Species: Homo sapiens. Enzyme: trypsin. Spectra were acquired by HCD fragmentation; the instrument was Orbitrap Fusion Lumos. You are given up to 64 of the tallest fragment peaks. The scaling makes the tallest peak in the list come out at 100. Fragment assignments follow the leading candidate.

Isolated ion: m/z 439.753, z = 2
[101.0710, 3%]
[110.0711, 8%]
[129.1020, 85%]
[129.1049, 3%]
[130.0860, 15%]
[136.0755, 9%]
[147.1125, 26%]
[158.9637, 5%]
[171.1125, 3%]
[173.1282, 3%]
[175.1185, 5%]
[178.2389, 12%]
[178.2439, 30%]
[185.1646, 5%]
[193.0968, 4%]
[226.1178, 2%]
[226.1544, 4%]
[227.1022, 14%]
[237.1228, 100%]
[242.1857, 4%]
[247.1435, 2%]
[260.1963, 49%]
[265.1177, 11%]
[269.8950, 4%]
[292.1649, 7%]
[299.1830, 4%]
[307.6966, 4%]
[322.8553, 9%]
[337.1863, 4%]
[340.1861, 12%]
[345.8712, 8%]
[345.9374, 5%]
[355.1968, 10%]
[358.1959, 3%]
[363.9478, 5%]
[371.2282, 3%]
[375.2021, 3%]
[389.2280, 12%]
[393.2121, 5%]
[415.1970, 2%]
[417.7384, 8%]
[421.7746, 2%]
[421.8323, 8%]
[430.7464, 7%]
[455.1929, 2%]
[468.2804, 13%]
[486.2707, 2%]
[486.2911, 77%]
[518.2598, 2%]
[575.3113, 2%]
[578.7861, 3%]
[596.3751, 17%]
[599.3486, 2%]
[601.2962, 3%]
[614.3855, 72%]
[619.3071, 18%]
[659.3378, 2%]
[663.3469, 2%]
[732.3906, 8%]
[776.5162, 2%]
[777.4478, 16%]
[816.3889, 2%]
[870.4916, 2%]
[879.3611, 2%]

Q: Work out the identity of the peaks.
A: a2 237.1228, y1-18 129.1020, y4 486.2911, y5 614.3855, y2 260.1963, y1 147.1125, b5 619.3071, y5-18 596.3751, y6 777.4478, y1-17 130.0860, internal PE 227.1022, y4-18 468.2804, y6^2 389.2280, internal PEI 340.1861, b2 265.1177, internal KPE 355.1968, Y immonium 136.0755, b6 732.3906, internal YK 292.1649, parent-18^2 430.7464, b3 393.2121, internal KP 226.1544, y2-18 242.1857, y5^2 307.6966, y5-17^2 299.1830, internal KPE-18 337.1863, b5-18 601.2962, y3-18 371.2282, b3-18 375.2021, internal YKPE 518.2598

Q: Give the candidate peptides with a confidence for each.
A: TYKPEIK
P(correct): 99%

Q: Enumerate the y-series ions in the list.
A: y1, y2, y4, y5 and y6.